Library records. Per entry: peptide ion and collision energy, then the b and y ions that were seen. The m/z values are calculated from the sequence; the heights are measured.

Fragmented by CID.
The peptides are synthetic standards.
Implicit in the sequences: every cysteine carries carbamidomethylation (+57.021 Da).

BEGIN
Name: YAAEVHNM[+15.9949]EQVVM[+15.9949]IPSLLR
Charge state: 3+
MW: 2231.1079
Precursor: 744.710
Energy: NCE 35
   Product m/z     Height (%)     Annotation
       585.372            100            y5+
       824.379             64          b14++
       845.491             59            y7+
       767.837             56          b13++
       644.785             43          b11++
       694.319             41          b12++
       944.560             35            y8+
       586.347             33          y10++
       698.456             27            y6+
       595.251             25          b10++
       999.511             19          y17++
       472.784             16           y8++
      1043.628             11            y9+
      1288.563              9           b11+
       849.937              8          y14++
      1029.505              8          b18++
       963.992              6          y16++
       724.386              5          y12++
      1189.494              5           b10+
       423.249              4           y7++
       488.319              4            y4+
       671.315              4            b6+
       781.407              4          y13++
       899.471              4          y15++
       972.963              4          b17++
      1061.436              4            b9+
      1387.631              4           b12+
       522.318              3           y9++
       235.108              2            b2+
       288.203              2            y2+
       293.190              2           y5++
       401.287              2            y3+
       435.187              2            b4+
       650.868              2          y11++
       872.905              2          b15++
       932.393              2            b8+
       531.221              1           b9++
       534.256              1            b5+
       785.358              1            b7+
       916.421              1          b16++
END

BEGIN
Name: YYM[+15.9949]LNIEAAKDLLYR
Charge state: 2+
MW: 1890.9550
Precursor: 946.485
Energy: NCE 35
   Product m/z     Height (%)     Annotation
      1078.589            100            y9+
       564.350             54            y4+
      1191.673             54           y10+
      1305.716             54           y11+
       783.421             46          y13++
       679.377             38            y5+
       878.509             38            y7+
       807.472             31            y6+
      1328.619             31           b11+
       949.547             23            y8+
      1418.800             23           y12+
       474.169             15            b3+
       701.296             15            b5+
       709.904             15          y12++
       814.380             15            b6+
      1085.497             15            b9+
       451.266              8            y3+
       864.953              8          y14++
END

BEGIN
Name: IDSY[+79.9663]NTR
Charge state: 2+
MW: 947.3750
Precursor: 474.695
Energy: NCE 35
   Product m/z     Height (%)     Annotation
       720.271            100            y5+
       835.298             50            y6+
       774.271             46            b6+
       633.239             44            y4+
       229.118             35            b2+
       175.119             34            y1+
       390.210             24            y3+
       418.153             21           y6++
       673.223             19            b5+
       276.167             12            y2+
       360.639             10           y5++
       316.150              9            b3+
       317.123              8           y4++
       559.180              4            b4+
END

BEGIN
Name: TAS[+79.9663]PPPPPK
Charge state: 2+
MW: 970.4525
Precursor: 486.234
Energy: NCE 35
   Product m/z     Height (%)     Annotation
       437.143            100            b4+
       438.271             24            y4+
       632.377             15            y6+
       799.375             12            y7+
       341.218              7            y3+
       173.092              6            b2+
       340.090              6            b3+
       400.191              4           y7++
       435.710              3           y8++
       244.166              2            y2+
       316.692              2           y6++
       535.324              2            y5+
       534.196              1            b5+
END

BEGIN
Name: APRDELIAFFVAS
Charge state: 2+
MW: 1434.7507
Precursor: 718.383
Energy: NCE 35
   Product m/z     Height (%)     Annotation
       630.343            100          b11++
       665.861             73          b12++
       580.809             47          b10++
      1013.541             20            b9+
       795.436             17            b7+
      1160.610             13           b10+
       866.473             12            b8+
       507.274              8           b9++
       641.329              8            y6+
       682.352              6            b6+
       423.224              5            y4+
       570.292              5            y5+
       867.497              4            y8+
       569.268              3            b5+
      1259.678              3           b11+
       276.155              2            y3+
       754.413              2            y7+
END

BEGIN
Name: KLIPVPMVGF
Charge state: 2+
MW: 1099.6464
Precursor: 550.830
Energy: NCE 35
   Product m/z     Height (%)     Annotation
       746.391            100            y7+
       355.270             71            b3+
       878.553             31            b8+
       322.176             15            y3+
       223.108             14            y2+
       779.485             12            b7+
       935.575             11            b9+
       166.086              5            y1+
       439.780              5           b8++
       468.291              4           b9++
       859.475              4            y8+
       242.186              3            b2+
       453.217              2            y4+
       649.338              2            y6+
       452.323              1            b4+
END

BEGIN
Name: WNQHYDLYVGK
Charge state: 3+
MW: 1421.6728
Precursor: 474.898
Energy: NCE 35
   Product m/z     Height (%)     Annotation
       618.804            100          y10++
       466.266             47            y4+
       610.280             47           b9++
       303.203             33            y3+
       579.350             29            y5+
       694.377             24            y6+
       429.188             20            b3+
       561.783             19           y9++
       638.791             18          b10++
       857.440             15            y7+
       204.134             13            y2+
       497.753             13           y8++
       233.637              7           y4++
       566.247              7            b4+
       290.179              6           y5++
       301.130              6            b2+
       422.672              6           b6++
       560.746              4           b8++
       994.499              4            y8+
       283.627              3           b4++
       365.159              3           b5++
       147.113              2            y1+
END

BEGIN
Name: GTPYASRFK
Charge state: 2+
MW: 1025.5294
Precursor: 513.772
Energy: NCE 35
   Product m/z     Height (%)     Annotation
       434.737            100           y7++
       608.352              6            y5+
       868.468              5            y7+
       537.314              3            y4+
       771.415              3            y6+
       733.363              1            b7+
       880.431              1            b8+
END

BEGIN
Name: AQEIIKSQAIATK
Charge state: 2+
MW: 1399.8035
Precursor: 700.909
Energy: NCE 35
   Product m/z     Height (%)     Annotation
       683.409            100            b6+
       846.504             99            y8+
       959.588             97            y9+
       718.409             80            y7+
       601.361             72          y11++
       442.230             45            b4+
       329.146             36            b3+
      1072.672             36           y10+
       555.314             29            b5+
      1201.715             29           y11+
      1082.620             28           b10+
       319.198             27            y3+
       631.377             25            y6+
       969.536             24            b9+
       536.840             23          y10++
       665.390             22          y12++
       627.856             20          b12++
       503.319             16            y5+
      1153.658             14           b11+
       248.160             13            y2+
       770.441             12            b7+
       432.282             11            y4+
      1254.705             11           b12+
       898.499              7            b8+
       423.756              6           y8++
       577.332              6          b11++
       200.103              5            b2+
       485.272              5           b9++
       480.298              4           y9++
       316.192              2           y6++
       385.724              2           b7++
       449.753              2           b8++
       342.208              1           b6++
END

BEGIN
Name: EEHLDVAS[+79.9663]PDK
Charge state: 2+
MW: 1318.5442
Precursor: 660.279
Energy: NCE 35
   Product m/z     Height (%)     Annotation
       531.237            100           y9++
       811.323             37            y7+
       597.228             35            y5+
       359.193             34            y3+
       624.262             27            b5+
       526.191             22            y4+
       509.235             21            b4+
       587.227             18          b10++
       924.407             17            y8+
       696.296             16            y6+
       396.151             15            b3+
       723.331             15            b6+
       794.368             15            b7+
       595.758             13          y10++
       529.713              7           b9++
       481.187              5           b8++
      1058.419              4            b9+
      1173.446              4           b10+
       262.140              3            y2+
       462.707              3           y8++
       259.092              2            b2+
      1061.466              2            y9+
       362.169              1           b6++
END

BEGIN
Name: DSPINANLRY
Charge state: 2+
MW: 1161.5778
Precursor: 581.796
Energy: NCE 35
   Product m/z     Height (%)     Annotation
       480.767            100           y8++
       750.389             15            y6+
       491.259              9           b9++
       565.309              9            y4+
       636.346              7            y5+
       338.182              6            y2+
       960.526              4            y8+
       981.511              4            b9+
       413.203              3            b4+
       451.266              3            y3+
       524.283              3           y9++
       598.283              3            b6+
       182.081              2            y1+
       527.246              2            b5+
       825.410              2            b8+
       863.473              2            y7+
END

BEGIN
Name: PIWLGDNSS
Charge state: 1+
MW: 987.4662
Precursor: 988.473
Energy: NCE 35
   Product m/z     Height (%)     Annotation
       778.337            100            y7+
       682.356             72            b6+
       883.431             62            b8+
       592.257             43            y6+
       510.307             32            b4+
       796.399             29            b7+
       397.223             21            b3+
       567.329             12            b5+
       479.173              5            y5+
       891.421              2            y8+
END